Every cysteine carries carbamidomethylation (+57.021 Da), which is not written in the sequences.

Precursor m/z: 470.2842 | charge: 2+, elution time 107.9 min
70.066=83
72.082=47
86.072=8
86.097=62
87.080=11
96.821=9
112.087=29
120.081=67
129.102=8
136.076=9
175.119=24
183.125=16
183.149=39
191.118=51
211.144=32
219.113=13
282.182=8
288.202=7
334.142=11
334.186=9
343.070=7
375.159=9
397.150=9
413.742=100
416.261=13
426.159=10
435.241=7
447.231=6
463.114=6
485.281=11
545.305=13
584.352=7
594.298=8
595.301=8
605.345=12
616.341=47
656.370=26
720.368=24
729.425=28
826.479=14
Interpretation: IPLAEGLAR [99%]
Modified residues: none | Chemical formula: C42H74N12O12 | Matched intensity: 54% | Backbone bonds with an ion: 6 of 8 | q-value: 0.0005 | Neutral mass: 938.554 Da
Annotation: [(70.07, "immonium P"), (86.10, "immonium L/I"), (112.09, "immonium R-17"), (175.12, "y1"), (183.15, "a2"), (211.14, "b2"), (282.18, "int. PLA"), (413.74, "y8^2"), (416.26, "y4"), (545.31, "y5"), (616.34, "y6"), (729.43, "y7"), (826.48, "y8")]
Likely co-fragmented peptide: RSQLVVEFSNAR, charge 3, m/z 469.26; its peaks: y4 447.23, b4 485.28, b5 584.35, y5 594.30

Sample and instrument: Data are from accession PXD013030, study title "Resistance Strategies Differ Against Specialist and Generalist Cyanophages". The sample: organism: Synechococcus; treatment: uninfected. Protease: trypsin. Fragmentation: HCD; instrument: Q Exactive.